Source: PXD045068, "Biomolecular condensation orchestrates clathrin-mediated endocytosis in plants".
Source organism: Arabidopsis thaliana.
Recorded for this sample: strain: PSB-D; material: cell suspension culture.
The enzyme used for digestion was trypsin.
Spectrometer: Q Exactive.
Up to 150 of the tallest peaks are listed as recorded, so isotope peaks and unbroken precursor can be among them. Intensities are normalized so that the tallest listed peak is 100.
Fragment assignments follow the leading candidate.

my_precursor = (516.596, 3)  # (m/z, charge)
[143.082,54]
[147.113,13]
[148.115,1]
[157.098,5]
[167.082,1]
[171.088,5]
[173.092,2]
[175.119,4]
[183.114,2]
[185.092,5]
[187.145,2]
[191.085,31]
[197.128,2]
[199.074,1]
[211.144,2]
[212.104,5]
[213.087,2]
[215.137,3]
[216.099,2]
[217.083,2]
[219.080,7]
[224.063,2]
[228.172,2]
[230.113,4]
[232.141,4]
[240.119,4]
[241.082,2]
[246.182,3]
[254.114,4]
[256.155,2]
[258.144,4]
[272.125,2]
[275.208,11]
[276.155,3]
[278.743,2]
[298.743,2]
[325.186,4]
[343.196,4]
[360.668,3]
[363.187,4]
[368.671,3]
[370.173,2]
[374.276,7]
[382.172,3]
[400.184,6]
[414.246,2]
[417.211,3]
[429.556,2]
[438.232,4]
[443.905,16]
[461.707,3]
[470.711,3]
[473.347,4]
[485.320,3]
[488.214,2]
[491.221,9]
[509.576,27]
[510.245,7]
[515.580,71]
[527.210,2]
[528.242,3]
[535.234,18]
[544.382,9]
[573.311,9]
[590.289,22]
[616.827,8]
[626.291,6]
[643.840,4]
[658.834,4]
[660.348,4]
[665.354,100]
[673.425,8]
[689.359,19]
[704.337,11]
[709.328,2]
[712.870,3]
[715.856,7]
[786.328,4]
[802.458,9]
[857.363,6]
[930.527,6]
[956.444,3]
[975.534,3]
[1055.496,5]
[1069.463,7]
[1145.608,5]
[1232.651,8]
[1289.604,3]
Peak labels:
* 665.354 = y12^2
* 191.085 = a2
* 443.905 = y12^3
* 147.113 = y1
* 275.208 = y2
* 573.311 = y10^2
* 544.382 = y5
* 1232.651 = y11
* 673.425 = y6
* 616.827 = y11^2
* 374.276 = y3
* 219.080 = b2
* 400.184 = int(PSSQ)
* 930.527 = y8
* 1145.608 = y10
* 473.347 = y4
* 254.114 = int(PSS-18)
* 528.242 = int(PSSQQ)
* 272.125 = int(PSS)
* 148.115 = y1 isotope
ID: SMPSSQQEEAVVKK (99%)
Mods: none
Formula: C64H110N18O24S
Theoretical neutral mass: 1546.7661 Da
Bonds covered: 10 of 13
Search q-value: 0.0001
Stretches of unproven order: S1-M2, S5-Q6, Q7-E8